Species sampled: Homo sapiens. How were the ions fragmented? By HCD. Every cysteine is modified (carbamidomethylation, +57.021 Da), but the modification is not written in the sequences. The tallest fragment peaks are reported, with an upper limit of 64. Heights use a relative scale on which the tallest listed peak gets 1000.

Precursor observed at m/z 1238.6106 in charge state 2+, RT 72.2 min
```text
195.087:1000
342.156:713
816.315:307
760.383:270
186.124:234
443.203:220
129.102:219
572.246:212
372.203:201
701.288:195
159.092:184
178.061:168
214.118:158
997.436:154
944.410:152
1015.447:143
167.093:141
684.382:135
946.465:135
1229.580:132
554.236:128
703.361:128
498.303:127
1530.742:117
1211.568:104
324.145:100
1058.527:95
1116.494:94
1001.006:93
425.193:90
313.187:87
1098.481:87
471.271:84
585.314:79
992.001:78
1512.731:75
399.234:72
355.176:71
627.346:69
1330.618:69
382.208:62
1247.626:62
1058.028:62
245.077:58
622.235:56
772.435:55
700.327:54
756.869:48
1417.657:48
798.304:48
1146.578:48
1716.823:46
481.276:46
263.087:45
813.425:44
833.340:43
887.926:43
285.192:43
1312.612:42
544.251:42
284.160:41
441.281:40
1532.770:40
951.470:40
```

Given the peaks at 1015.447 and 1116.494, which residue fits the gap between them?
The peaks are 101.047 apart, matching threonine (T) with residue mass 101.048.

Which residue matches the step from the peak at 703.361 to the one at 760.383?
A residue mass of 57.021, that of glycine (G), matches the observed gap of 57.022.

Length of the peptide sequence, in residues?
Residue count: 22.

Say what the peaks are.
263.087 y2 | 703.361 y6 | 760.383 y7 | 946.465 y8 | 1146.578 y10 | 1247.626 y11 | 195.087 b2 | 342.156 b3 | 443.203 b4 | 572.246 b5 | 701.288 b6 | 816.315 b7 | 944.410 b8 | 1015.447 b9 | 1116.494 b10 | 1229.580 b11 | 1330.618 b12 | 1417.657 b13 | 1530.742 b14 | 1716.823 b15 | 951.470 b17++ | 1001.006 b18++ | 1058.028 b19++ | 245.077 y2-H2O | 324.145 b3-H2O | 425.193 b4-H2O | 554.236 b5-H2O | 798.304 b7-H2O | 997.436 b9-H2O | 1098.481 b10-H2O | 1211.568 b11-H2O | 1312.612 b12-H2O | 700.327 b13-H2O++ | 1512.731 b14-H2O | 756.869 b14-H2O++ | 992.001 b18-H2O++ | 167.093 a2 | 544.251 a5 | 186.124 internal GK | 214.118 internal VN | 285.192 internal GKV | 313.187 internal VNV | 372.203 internal WGK | 399.234 internal GKVN | 441.281 internal KVNV | 471.271 internal WGKV | 159.092 imm(W) | 1058.527 b19++ isotope

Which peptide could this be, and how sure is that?
1. GHFTEEDKATITSLWGKVNVED | 99%

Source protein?
Hemoglobin subunit gamma-2 (HBG2, P69892), residues 2 to 23 (not unique: other genes encoding it, 1).

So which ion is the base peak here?
Identity of m/z 195.087: b2 - the first 2 residues (GH), charge 1+.

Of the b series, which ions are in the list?
b2, b3, b4, b5, b6, b7, b8, b9, b10, b11, b12, b13, b14, b15, b17, b18 and b19.